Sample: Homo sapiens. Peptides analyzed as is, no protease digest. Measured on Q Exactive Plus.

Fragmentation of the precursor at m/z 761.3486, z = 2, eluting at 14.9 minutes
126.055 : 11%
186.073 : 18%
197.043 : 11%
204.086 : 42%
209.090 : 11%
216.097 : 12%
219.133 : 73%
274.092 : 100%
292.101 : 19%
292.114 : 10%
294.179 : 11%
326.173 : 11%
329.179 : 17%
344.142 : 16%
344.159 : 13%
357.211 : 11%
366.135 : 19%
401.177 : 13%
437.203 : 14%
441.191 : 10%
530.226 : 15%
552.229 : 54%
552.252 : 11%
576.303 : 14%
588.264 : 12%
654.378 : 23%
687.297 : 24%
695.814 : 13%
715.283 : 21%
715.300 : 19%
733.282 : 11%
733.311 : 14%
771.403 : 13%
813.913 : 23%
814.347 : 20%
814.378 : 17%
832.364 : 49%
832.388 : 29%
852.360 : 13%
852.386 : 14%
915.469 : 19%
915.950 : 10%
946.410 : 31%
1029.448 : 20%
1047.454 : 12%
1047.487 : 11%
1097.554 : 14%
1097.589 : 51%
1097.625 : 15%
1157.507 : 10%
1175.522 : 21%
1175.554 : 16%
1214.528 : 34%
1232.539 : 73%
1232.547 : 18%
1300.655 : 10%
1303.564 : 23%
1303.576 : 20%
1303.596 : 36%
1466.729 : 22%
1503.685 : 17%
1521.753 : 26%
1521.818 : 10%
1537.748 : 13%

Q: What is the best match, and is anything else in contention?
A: EPLDDYVNTQGASL
Certainty: probable, 90%

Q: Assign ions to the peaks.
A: 209.09 -> b2-H2O+; 216.10 -> int. GAS; 219.13 -> y2+; 329.18 -> y4-H2O+; 344.14 -> int. LDD; 401.18 -> int. NTQG; 437.20 -> b4-H2O+; 552.23 -> b5-H2O+; 576.30 -> y6+; 715.30 -> b6-H2O+; 733.31 -> b6+; 771.40 -> y8-H2O+; 814.35 -> b7-H2O+; 832.36 -> b7+; 946.41 -> b8+; 1029.45 -> b9-H2O+; 1047.45 -> b9+; 1157.51 -> b10-H2O+; 1175.52 -> b10+; 1214.53 -> b11-H2O+; 1232.54 -> b11+; 1303.58 -> b12+

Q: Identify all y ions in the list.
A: y2 and y6.

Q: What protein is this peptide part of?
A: Plasminogen (PLG, P00747), residues 20 to 33.